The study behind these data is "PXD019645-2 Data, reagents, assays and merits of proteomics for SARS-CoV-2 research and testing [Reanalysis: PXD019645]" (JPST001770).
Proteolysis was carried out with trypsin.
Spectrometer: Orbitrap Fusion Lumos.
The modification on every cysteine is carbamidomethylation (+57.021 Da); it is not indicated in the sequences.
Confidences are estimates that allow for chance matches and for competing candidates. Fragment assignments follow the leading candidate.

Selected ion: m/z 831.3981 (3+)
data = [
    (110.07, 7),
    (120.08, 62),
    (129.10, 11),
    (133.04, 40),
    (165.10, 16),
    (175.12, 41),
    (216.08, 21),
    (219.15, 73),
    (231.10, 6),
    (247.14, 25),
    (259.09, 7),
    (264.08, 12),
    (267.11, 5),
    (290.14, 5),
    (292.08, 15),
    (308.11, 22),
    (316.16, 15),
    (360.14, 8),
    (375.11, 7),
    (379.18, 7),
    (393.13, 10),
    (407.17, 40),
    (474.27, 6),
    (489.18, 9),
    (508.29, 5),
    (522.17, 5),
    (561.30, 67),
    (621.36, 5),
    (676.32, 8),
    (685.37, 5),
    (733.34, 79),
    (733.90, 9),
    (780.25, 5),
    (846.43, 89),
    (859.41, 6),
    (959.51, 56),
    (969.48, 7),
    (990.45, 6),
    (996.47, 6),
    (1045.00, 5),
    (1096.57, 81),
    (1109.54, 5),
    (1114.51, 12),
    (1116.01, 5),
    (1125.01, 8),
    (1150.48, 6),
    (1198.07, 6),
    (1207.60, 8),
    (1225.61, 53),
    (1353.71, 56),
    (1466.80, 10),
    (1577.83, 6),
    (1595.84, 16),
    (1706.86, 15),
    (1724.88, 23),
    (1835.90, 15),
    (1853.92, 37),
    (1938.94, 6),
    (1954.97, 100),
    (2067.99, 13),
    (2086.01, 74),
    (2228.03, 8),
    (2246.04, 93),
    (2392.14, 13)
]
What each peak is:
* 175.12 = y1
* 290.14 = y2
* 474.27 = y4
* 561.30 = y5
* 676.32 = y6
* 733.34 = y7
* 846.43 = y8
* 959.51 = y9
* 1096.57 = y10
* 1225.61 = y11
* 1353.71 = y12
* 1466.80 = y13
* 733.90 = y13++
* 1595.84 = y14
* 1724.88 = y15
* 1853.92 = y16
* 1954.97 = y17
* 2086.01 = y18
* 2246.04 = y19
* 247.14 = b2
* 407.17 = b3
* 1207.60 = y11-H2O
* 1577.83 = y14-H2O
* 1706.86 = y15-H2O
* 1835.90 = y16-H2O
* 969.48 = y17-NH3++
* 2067.99 = y18-H2O
* 2228.03 = y19-H2O
* 1114.51 = y19-H2O++
* 219.15 = a2
* 231.10 = TE internal
* 259.09 = EE internal
* 264.08 = CM-CO internal
* 267.11 = EH internal
* 292.08 = CM internal
* 308.11 = FC internal
* 360.14 = TEE internal
* 375.11 = CMT-H2O internal
* 393.13 = CMT internal
* 489.18 = TEEE internal
* 508.29 = LKEH internal
* 110.07 = immonium H
* 120.08 = immonium F
* 133.04 = immonium C(cam)
Assignment: VFCMTEEELKEHLLGDSAIDR [very strong, 99%]
Monoisotopic mass: 2491.1723 Da | Precursor error: +0.1 ppm | Matched intensity: 89% | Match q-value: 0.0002 | Precursor neutral mass: 2491.172 Da